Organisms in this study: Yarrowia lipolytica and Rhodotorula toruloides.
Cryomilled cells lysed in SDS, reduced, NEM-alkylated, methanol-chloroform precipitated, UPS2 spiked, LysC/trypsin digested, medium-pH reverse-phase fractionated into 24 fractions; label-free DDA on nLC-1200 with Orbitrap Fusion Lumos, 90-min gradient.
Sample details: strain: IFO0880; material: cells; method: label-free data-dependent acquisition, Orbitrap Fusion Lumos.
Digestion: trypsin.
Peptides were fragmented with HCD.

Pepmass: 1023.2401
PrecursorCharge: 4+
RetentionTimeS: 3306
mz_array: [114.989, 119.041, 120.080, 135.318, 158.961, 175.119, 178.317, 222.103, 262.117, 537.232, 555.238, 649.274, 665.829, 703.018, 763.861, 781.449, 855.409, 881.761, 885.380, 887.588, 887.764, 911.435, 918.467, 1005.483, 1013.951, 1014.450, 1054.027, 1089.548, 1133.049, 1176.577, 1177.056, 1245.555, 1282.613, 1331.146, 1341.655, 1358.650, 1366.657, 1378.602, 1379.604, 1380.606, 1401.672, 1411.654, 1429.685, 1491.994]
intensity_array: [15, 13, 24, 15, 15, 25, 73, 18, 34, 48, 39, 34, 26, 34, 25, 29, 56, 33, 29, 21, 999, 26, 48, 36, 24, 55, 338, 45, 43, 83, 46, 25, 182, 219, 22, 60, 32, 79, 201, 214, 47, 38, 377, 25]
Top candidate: ESTDTDERTPLLAPPDSSAPSSPTGSTATLSPSASRPSYR (0.90)
PTMs: none; Molecular formula: C170H273N49O68; Theoretical neutral mass: 4088.9411 Da; Matched intensity: 71%; Bond coverage: 11 of 39; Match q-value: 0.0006; Protein's organism: Rhodotorula toruloides; Neutral mass: 4088.931 Da; Stretches of unproven order: E1-L11, P15-D16, P23-Y39
Assignments:
y1: 175.12
y18²⁺: 918.47
y20²⁺: 1005.48
y21²⁺: 1054.03
y21³⁺: 703.02
y22²⁺: 1089.55
y23²⁺: 1133.05
y24²⁺: 1176.58
y26²⁺: 1282.61
y26³⁺: 855.41
y27²⁺: 1331.15
y27³⁺: 887.76
y28²⁺: 1366.66
y28³⁺: 911.44
b11: 1245.56
b12: 1358.65
b13: 1429.69
b14²⁺: 763.86
b13-H2O: 1411.65
PPDSSA internal: 555.24